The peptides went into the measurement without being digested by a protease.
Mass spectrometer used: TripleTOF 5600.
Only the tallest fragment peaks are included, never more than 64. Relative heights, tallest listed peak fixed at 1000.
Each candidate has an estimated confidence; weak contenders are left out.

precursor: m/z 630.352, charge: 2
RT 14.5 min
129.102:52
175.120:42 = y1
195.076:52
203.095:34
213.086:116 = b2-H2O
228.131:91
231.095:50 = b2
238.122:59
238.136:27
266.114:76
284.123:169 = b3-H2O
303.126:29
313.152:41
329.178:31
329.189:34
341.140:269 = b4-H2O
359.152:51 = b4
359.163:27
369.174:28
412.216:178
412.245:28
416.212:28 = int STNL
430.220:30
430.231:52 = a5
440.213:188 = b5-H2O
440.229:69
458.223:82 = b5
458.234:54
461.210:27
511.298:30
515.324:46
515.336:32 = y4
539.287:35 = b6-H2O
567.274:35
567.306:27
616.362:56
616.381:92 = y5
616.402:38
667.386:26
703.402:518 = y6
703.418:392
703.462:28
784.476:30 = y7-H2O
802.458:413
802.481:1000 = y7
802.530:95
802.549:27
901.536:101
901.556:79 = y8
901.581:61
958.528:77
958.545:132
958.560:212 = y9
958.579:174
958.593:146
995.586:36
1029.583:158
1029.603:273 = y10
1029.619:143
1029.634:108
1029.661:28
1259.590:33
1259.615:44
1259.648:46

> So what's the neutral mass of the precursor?
1258.689 Da. Working: subtract the proton mass 1.00728 from the m/z, then multiply by 2.

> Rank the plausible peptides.
ETAGVVSTNLIR
Chance of being right: 0.99
Runners-up: none in contention

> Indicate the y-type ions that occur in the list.
y1, y4, y5, y6, y7, y8, y9 and y10.

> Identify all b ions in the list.
b2, b4 and b5.

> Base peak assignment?
That peak, m/z 802.481, is y7: the last 7 residues (VSTNLIR), charge 1+.